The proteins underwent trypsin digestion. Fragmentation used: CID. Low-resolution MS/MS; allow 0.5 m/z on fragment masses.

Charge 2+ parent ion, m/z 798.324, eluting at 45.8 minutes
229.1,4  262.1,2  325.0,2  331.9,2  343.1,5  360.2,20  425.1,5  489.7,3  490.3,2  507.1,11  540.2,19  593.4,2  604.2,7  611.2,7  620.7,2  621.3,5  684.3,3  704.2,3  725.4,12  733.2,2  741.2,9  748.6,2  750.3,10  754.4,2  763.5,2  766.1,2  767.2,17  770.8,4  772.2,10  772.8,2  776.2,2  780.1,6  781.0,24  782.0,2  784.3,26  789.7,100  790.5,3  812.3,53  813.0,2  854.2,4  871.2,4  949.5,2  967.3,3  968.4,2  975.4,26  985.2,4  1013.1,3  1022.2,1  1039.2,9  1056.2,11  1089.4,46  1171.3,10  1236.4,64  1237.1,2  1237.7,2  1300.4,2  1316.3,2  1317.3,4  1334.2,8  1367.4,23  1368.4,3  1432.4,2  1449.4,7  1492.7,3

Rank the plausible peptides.
  NNMFNYSNADYDK	0.99

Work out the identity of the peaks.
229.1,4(b(2))  262.1,2(y(2))  325.0,2(unknown)  331.9,2(unknown)  343.1,5(b(3)-NH3)  360.2,20(b(3))  425.1,5(y(3))  489.7,3(unknown)  490.3,2(unknown)  507.1,11(b(4))  540.2,19(y(4))  593.4,2(unknown)  604.2,7(b(5)-NH3)  611.2,7(y(5))  620.7,2(unknown)  621.3,5(b(5))  684.3,3(y(11) 2+)  704.2,3(unknown)  725.4,12(y(6))  733.2,2(unknown)  741.2,9(y(12) 2+)  748.6,2(unknown)  750.3,10(unknown)  754.4,2(unknown)  763.5,2(unknown)  766.1,2(unknown)  767.2,17(b(6)-NH3)  770.8,4(unknown)  772.2,10(unknown)  772.8,2(unknown)  776.2,2(unknown)  780.1,6(unknown)  781.0,24(unknown)  782.0,2(unknown)  784.3,26(b(6))  789.7,100(p-H2O 2+)  790.5,3(unknown)  812.3,53(y(7))  813.0,2(unknown)  854.2,4(b(7)-NH3)  871.2,4(b(7))  949.5,2(unknown)  967.3,3(b(8)-H2O)  968.4,2(unknown)  975.4,26(y(8))  985.2,4(b(8))  1013.1,3(unknown)  1022.2,1(unknown)  1039.2,9(b(9)-NH3)  1056.2,11(b(9))  1089.4,46(y(9))  1171.3,10(b(10))  1236.4,64(y(10))  1237.1,2(unknown)  1237.7,2(unknown)  1300.4,2(unknown)  1316.3,2(b(11)-H2O)  1317.3,4(b(11)-NH3)  1334.2,8(b(11))  1367.4,23(y(11))  1368.4,3(y(11) 13C)  1432.4,2(unknown)  1449.4,7(b(12))  1492.7,3(unknown)

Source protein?
Peptide/nickel transport system substrate-binding protein (SAMN02745229_00618, A0A1M5TTC9, Butyrivibrio fibrisolvens), residues 424 to 436.

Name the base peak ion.
The ion observed at m/z 789.7 is p-H2O 2+. It represents the whole peptide after loss of water.